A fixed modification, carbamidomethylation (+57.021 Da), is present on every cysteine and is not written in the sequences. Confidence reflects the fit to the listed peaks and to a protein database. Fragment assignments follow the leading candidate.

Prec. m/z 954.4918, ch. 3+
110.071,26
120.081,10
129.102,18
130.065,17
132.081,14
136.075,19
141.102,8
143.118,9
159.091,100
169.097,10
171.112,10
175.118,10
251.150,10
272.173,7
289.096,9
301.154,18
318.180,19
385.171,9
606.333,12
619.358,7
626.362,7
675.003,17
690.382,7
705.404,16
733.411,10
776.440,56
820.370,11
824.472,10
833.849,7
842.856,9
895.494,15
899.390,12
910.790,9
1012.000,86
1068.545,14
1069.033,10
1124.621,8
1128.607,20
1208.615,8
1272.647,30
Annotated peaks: 318.180 -> y2; 171.112 -> b2; 606.333 -> b6; 705.404 -> b7; 776.440 -> b8; 1124.621 -> b12; 619.358 -> b13++; 733.411 -> b15++; 1128.607 -> b22++; 1208.615 -> b23++; 1272.647 -> b24++; 143.118 -> a2; 141.102 -> internal AP-CO; 169.097 -> internal AP; 289.096 -> internal CQ; 110.071 -> Imm-H; 120.081 -> Imm-F; 159.091 -> Imm-W
Best hit: AVVAQHVAPPPGIVEIDSEKFACQWL
Confidence in the match: fairly high, 90%
Elemental formula: C131H201N33O37S; Precursor error: -1.6 ppm; Cleavages seen: 10 of 25; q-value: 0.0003; From protein: AT-rich interactive domain-containing protein 2 (ARID2, Q68CP9); Residues: 503-528

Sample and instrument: Sample species: Homo sapiens. Conditions of this sample: strain: Expi293F; material: purified recombinant PBAF complex bound to acetylated nucleosome; treatment: DSS cross-linking with ADP-BeF3. Digest: trypsin. Tandem mass spectra were obtained on Q Exactive by means of HCD fragmentation.